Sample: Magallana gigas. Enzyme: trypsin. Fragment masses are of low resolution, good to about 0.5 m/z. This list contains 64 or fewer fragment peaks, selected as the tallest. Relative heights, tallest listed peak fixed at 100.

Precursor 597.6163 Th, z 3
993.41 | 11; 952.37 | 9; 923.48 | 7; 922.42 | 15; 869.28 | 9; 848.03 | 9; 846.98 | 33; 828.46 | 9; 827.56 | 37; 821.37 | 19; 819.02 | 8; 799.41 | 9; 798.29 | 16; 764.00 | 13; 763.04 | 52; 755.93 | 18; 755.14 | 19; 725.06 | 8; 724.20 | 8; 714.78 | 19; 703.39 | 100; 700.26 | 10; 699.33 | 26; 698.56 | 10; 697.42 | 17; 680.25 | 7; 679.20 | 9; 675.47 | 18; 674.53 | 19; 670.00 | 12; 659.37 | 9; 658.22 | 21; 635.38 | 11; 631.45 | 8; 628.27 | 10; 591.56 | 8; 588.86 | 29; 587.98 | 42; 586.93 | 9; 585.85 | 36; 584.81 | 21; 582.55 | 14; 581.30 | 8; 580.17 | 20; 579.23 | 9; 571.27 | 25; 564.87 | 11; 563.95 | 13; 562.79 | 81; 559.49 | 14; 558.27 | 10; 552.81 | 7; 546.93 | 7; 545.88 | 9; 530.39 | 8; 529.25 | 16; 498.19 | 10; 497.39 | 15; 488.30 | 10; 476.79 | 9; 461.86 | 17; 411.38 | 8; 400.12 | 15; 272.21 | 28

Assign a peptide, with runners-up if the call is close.
HEMTEAVATYEEKPR [0.99]

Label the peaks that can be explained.
y2 272.21, y3 or b7 2+ 400.12, y6 2+ 411.38, y7 2+ 461.86, b9-H2O 2+ 476.79, y8 2+ 497.39, y4 529.25, y10 2+ 582.55, b5 628.27, y5 658.22, y5 13C 659.37, y12 2+ 697.42, b6 699.33, b6 13C 700.26, y13 2+ 763.04, b7 798.29, b7 13C 799.41, y6 821.37, y14 2+ 827.56, b8 869.28, y7 922.42, y7 13C 923.48, b9-H2O 952.37, y8 993.41

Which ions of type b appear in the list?
b5, b6, b7 and b8.

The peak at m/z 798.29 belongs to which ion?
m/z 798.29 represents b7, namely the first 7 residues (HEMTEAV), charge 1+.

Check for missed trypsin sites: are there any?
Zero missed sites.